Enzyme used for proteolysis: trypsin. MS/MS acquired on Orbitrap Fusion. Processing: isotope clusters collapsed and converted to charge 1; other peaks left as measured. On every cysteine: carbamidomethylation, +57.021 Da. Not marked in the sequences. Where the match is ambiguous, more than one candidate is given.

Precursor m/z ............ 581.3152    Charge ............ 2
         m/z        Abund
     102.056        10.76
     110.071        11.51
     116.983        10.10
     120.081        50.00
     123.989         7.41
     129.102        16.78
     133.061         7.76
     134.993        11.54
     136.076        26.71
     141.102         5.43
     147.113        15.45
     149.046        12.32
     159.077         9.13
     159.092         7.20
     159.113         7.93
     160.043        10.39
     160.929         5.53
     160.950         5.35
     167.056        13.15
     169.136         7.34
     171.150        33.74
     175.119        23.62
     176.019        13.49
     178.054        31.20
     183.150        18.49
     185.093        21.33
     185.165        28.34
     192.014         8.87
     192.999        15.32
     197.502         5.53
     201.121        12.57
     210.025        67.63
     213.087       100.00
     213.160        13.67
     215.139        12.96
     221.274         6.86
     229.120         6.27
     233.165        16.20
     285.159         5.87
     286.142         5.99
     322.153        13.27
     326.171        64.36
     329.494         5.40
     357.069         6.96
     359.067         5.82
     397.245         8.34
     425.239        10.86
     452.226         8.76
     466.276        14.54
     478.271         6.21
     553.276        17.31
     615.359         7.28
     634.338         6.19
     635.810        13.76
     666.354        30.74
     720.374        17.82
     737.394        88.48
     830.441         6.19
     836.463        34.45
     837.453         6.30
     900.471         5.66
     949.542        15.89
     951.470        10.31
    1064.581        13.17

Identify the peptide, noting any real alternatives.
1. PDLVALTGGYR	high

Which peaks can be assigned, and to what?
y(1) +R (175.119) | y(4) +GGY (452.226) | y(5) +T (553.276) | y(6) +L (666.354) | y(7) +A (737.394) | y(8) +V (836.463) | y(9) +L (949.542) | y(10) +D (1064.581) | b(2) +PD (213.087) | b(3) +L (326.171) | b(4) +V (425.239) | y(7)-17 (720.374) | y(9)-18^2+ (466.276) | b(5)-18 (478.271) | a(2) (185.093) | a(4) (397.245) | int. TG (159.077) | int. LV-28 (185.165) | int. DL-28 (201.121) | int. LV (213.160) | int. LT (215.139) | int. DL (229.120) | Imm-Y (136.076)